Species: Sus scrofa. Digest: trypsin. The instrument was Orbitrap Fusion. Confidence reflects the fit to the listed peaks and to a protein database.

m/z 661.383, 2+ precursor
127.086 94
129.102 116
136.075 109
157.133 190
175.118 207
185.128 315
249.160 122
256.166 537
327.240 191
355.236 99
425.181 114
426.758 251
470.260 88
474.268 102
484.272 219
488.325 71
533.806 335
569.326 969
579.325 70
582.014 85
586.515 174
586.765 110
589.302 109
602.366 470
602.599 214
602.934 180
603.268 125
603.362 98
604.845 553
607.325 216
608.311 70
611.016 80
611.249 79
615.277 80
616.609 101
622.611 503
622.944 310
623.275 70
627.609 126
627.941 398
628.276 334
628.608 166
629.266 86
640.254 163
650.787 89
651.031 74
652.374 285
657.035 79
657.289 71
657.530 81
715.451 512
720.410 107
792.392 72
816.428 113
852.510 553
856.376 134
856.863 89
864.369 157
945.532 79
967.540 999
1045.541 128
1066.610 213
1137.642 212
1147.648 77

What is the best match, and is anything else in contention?
LAAVDHINTVLR
Confidence: 0.99

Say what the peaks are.
| m/z | ion |
|---|---|
| 967.540 | y8 |
| 569.326 | y10^2+ |
| 604.845 | y11^2+ |
| 852.510 | y7 |
| 256.166 | b3 |
| 715.451 | y6 |
| 602.366 | y5 |
| 533.806 | y9^2+ |
| 185.128 | b2 |
| 652.374 | precursor-H2O^2+ |
| 426.758 | y7^2+ |
| 484.272 | y8^2+ |
| 607.325 | b6 |
| 1066.610 | y9 |
| 1137.642 | y10 |
| 175.118 | y1 |
| 327.240 | a4 |
| 157.133 | a2 |
| 720.410 | b7 |
| 355.236 | b4 |
| 470.260 | b5 |
| 1147.648 | b11 |
| 488.325 | y4 |
| 579.325 | a6 |

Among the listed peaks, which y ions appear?
y1, y4, y5, y6, y7, y8, y9, y10 and y11.

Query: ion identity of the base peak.
m/z 967.540: y8, the last 8 residues (DHINTVLR), charge 1+.

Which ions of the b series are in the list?
b2, b3, b4, b5, b6, b7 and b11.